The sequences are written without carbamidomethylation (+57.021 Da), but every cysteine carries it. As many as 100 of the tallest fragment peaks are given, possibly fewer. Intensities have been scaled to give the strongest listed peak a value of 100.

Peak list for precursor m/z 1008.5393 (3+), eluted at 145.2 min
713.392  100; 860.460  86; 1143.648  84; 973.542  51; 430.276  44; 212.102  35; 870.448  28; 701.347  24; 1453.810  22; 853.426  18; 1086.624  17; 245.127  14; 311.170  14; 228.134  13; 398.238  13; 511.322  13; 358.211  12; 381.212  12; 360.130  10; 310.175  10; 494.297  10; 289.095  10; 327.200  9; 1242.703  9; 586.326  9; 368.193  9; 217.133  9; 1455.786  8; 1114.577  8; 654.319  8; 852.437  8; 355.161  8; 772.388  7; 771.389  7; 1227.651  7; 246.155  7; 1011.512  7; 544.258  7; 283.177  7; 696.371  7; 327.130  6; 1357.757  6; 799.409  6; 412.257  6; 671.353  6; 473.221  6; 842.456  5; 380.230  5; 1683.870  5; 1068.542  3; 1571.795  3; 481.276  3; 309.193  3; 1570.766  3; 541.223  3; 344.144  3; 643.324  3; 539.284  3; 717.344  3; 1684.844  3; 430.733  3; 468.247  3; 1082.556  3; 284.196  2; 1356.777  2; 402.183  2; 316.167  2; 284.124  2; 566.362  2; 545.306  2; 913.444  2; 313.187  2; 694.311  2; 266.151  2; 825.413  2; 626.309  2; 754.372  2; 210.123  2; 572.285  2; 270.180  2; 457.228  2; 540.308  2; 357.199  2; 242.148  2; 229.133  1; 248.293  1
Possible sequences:
* QVVALCQAPFLLDDPNVGLLFPADAIAR: near certain
Modified residues: only the fixed ones
Chemical formula: C138H219N35O39S
Explained intensity: 85%
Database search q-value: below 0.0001
Explained peaks: 210.123 b2-H2O; 212.102 internal-PN; 217.133 internal-PF-CO; 228.134 b2; 245.127 internal-PF; 246.155 y2; 270.180 internal-VVA; 284.124 internal-PAD; 284.196 internal-VAL; 289.095 internal-CQ; 309.193 b3-H2O; 310.175 b3-NH3; 311.170 internal-PNV; 316.167 internal-APF; 327.130 internal-DPN; 327.200 b3; 344.144 internal-LDD; 355.161 internal-PADA; 357.199 y7(2+); 358.211 internal-PFL; 360.130 internal-CQA; 368.193 internal-PNVG; 380.230 b4-H2O; 381.212 b4-NH3; 398.238 b4; 402.183 internal-LCQ; 430.276 y4; 430.733 y8(2+); 457.228 internal-LLDD; 468.247 internal-PADAI; 481.276 internal-PNVGL; 494.297 b5-NH3; 511.322 b5; 539.284 internal-PADAIA; 545.306 y5; 671.353 b6; 696.371 y7-NH3; 701.347 internal-PFLLDD; 713.392 y7; 799.409 b7; 842.456 y8-H2O; 852.437 b8-H2O; 853.426 b8-NH3; 860.460 y8; 870.448 b8; 973.542 y9; 1086.624 y10; 1114.577 b10; 1143.648 y11; 1227.651 b11; 1453.810 y14; 1683.870 y16

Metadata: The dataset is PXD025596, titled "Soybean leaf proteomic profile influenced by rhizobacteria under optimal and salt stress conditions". Organism: Glycine max. Leaf protein extracted with a plant total protein kit after methanol/acetone washes, tryptic digestion, shotgun LC-MS/MS on Orbitrap, Mascot search against soybean RefSeq. Sample details: material: leaf; setting: growth chamber, vermiculite; time: 28 days after planting. Proteolytic enzyme: trypsin. Run on Q Exactive HF.